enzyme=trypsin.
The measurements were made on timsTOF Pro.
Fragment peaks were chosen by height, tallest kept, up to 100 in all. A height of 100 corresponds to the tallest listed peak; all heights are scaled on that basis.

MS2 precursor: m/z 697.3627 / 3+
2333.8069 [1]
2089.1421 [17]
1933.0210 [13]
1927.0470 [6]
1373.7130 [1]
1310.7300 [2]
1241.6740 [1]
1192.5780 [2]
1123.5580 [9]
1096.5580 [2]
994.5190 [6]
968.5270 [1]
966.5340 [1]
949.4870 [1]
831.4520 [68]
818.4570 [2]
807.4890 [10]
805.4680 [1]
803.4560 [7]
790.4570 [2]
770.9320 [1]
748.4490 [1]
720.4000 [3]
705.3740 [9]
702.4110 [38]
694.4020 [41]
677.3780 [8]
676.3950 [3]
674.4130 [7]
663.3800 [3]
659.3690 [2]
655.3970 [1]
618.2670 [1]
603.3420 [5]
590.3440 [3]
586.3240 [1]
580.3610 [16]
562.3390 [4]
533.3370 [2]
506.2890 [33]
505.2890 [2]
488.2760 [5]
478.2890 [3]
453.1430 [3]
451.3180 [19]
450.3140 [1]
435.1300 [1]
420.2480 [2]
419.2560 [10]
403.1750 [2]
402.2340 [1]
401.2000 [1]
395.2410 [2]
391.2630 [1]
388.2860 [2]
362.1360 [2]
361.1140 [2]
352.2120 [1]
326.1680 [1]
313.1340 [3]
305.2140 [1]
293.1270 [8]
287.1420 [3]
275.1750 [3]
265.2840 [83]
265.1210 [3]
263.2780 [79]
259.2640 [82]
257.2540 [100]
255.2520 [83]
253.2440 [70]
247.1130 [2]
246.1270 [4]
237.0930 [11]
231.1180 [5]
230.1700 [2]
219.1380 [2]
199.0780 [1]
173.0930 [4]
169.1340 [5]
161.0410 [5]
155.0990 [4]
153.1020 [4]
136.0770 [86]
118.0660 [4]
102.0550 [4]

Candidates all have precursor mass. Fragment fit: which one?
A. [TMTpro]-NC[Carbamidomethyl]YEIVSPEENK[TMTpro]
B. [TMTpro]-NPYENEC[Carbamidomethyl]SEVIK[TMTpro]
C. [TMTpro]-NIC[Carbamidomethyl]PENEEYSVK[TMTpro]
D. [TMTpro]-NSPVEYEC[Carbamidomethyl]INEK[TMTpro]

D: [TMTpro]-NSPVEYEC[Carbamidomethyl]INEK[TMTpro].

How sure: very high
Matched peaks:
| m/z | ion |
|---|---|
| 102.0550 | imm(E) |
| 136.0770 | imm(Y) |
| 305.2140 | cleaved tag |
| 326.1680 | int PVE |
| 391.2630 | a_1 |
| 395.2410 | y_4-H2O^2+ |
| 419.2560 | b_1 |
| 435.1300 | int YEC[Carbamidomethyl]-H2O |
| 451.3180 | y_1 |
| 453.1430 | int YEC[Carbamidomethyl] |
| 478.2890 | a_2 |
| 488.2760 | b_2-H2O |
| 506.2890 | b_2 |
| 580.3610 | y_2 |
| 603.3420 | b_3 |
| 674.4130 | a_4 |
| 676.3950 | y_3-H2O |
| 677.3780 | y_3-NH3 |
| 694.4020 | y_3 |
| 702.4110 | b_4 |
| 790.4570 | y_4-NH3 |
| 803.4560 | a_5 |
| 807.4890 | y_4 |
| 831.4520 | b_5 |
| 994.5190 | b_6 |
| 1096.5580 | y_6 |
| 1123.5580 | b_7 |